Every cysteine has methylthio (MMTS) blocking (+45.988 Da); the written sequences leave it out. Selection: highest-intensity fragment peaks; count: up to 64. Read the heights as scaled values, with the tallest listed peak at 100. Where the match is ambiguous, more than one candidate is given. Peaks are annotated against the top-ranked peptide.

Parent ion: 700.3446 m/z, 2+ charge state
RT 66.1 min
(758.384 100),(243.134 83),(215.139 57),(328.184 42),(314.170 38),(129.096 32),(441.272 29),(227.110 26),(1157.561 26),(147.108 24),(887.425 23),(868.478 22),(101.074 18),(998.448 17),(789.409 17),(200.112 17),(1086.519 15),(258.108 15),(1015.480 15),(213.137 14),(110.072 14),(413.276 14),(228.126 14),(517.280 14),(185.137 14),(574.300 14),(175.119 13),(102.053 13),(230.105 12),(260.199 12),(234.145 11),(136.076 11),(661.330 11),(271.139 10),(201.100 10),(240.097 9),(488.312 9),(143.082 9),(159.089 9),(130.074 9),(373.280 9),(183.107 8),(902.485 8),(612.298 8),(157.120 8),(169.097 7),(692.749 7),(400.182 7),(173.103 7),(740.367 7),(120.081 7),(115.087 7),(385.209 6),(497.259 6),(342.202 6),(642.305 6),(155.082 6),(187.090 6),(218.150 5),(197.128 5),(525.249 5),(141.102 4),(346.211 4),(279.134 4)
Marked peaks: 234.145 (y2); 517.280 (y4); 574.300 (y5); 661.330 (y6); 758.384 (y7); 887.425 (y8); 1015.480 (y9); 1086.519 (y10); 1157.561 (y11); 243.134 (b2); 314.170 (b3); 385.209 (b4); 642.305 (b6); 740.367 (y7-H2O); 998.448 (y9-NH3); 215.139 (a2); 115.087 (int AA-CO); 143.082 (int AA); 155.082 (int GP); 240.097 (int QE-H2O); 258.108 (int QE); 271.139 (int AAQ); 400.182 (int EAAQ); 525.249 (int PSGPW); 159.089 (imm W)
Proposed sequence: LEAAQEPSGPWSK
Probability: 99%
Lower-ranked matches: none found
PTMs: none | Formula: C62H94N16O21 | Mass error: -2.4 ppm | Bond coverage: 9 of 12 | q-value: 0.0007 | Organism: Gallus gallus | Precursor neutral mass: 1398.675 Da | Specificity: one end was not made by the enzyme

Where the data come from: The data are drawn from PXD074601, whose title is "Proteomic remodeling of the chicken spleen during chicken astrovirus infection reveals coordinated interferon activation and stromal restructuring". Sample source (organism): Gallus gallus. The sample: strain: specific-pathogen-free White Leghorn; material: spleen; time: 4 days post-infection. The peptides come from proteins digested with trypsin. Instrument: Q Exactive.